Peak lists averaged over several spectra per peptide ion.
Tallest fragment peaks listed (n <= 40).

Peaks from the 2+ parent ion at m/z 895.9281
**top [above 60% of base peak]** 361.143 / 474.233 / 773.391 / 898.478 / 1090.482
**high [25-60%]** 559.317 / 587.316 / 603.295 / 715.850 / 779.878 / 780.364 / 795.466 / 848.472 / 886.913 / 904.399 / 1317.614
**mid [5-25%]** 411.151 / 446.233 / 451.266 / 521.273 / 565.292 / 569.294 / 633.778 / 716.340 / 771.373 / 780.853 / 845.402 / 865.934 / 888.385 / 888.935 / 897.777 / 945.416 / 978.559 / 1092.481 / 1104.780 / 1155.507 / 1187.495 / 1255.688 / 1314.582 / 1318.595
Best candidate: TMQILNSDDHANYLR
Confidence: 99%
Calculated mass: 1789.8417 Da | Intensity explained: 58% | Cleavages seen: 10 of 14
Explained peaks:
ion	m/z
y3 +YLR	451.266
y4 +N	565.292
y6 +HA	773.391
y9 +SDD	1090.482
y11 +LN	1317.614
y12(2+) +I	715.850
y13(2+) +Q	779.878
y14(2+) +M	845.402
b3 +TMQ	361.143
b4 +I	474.233
b5 +L	587.316
b10	1155.507
y10-NH3	1187.495
b5-H2O	569.294
b7-NH3	771.373
a4	446.233
a5	559.317
parent-H2O(2+)	886.913
y12(2+) iso1	716.340

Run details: Sample origin: Zea mays. Fragmentation used: CID.